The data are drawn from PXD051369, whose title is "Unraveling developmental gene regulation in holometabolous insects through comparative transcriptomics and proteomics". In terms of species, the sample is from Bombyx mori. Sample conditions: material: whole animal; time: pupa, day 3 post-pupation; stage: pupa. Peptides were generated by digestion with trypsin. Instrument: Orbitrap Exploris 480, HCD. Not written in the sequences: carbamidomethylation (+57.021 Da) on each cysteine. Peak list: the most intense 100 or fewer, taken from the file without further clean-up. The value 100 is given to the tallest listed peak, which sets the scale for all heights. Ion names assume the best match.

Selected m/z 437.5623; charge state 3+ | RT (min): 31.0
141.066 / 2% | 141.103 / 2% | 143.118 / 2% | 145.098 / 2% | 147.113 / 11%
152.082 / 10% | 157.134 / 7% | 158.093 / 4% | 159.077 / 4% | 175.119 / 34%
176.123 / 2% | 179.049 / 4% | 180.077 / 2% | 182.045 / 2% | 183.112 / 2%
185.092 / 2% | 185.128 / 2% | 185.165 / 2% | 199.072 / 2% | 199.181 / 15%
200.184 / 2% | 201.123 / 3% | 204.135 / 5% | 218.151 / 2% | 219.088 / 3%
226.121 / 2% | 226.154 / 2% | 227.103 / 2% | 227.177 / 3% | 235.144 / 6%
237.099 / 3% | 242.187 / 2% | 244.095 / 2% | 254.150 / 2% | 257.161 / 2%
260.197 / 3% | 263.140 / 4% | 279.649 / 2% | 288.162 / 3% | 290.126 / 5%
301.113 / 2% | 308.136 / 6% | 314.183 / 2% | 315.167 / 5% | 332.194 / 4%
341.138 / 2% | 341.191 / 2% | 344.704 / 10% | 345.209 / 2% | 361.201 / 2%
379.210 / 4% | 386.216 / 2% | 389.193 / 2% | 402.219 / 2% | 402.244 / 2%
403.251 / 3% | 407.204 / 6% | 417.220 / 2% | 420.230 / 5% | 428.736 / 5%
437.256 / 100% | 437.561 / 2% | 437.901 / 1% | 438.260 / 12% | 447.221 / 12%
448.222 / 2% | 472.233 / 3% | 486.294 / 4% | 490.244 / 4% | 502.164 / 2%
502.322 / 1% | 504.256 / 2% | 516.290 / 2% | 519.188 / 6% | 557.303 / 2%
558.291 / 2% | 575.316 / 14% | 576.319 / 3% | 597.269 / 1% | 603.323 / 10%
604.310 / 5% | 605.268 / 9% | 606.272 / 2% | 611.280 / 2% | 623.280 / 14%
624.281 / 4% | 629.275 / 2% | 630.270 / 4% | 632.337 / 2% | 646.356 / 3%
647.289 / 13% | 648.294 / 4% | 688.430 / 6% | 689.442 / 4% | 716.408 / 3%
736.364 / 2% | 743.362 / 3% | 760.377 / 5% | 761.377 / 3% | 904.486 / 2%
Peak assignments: 147.11 is y(1); 152.08 is a(1); 180.08 is b(1); 204.14 is y(2); 219.09 is b(2)-H2O; 237.10 is b(2); 279.65 is y(5)-NH3 2+; 288.16 is y(5) 2+; 290.13 is b(3)-H2O; 301.11 is int DQG; 308.14 is b(3); 314.18 is y(3)-H2O; 315.17 is y(3)-NH3; 332.19 is y(3); 344.70 is y(6) 2+; 345.21 is y(6) 2+ isotope; 379.21 is a(4); 389.19 is b(4)-H2O; 402.22 is y(7) 2+; 407.20 is b(4); 437.56 is parent 3+; 447.22 is y(4); 448.22 is y(4) isotope; 490.24 is b(9) 2+; 557.30 is y(5)-H2O; 558.29 is y(5)-NH3; 575.32 is y(5); 576.32 is y(5) isotope; 605.27 is b(6)-H2O; 606.27 is b(6)-H2O isotope; 623.28 is b(6); 624.28 is b(6) isotope; 736.36 is b(7)
Candidates, best first:
- [Acetyl]-HGAVTDIKDQGK | 80%
Neutral mass: 1309.665 Da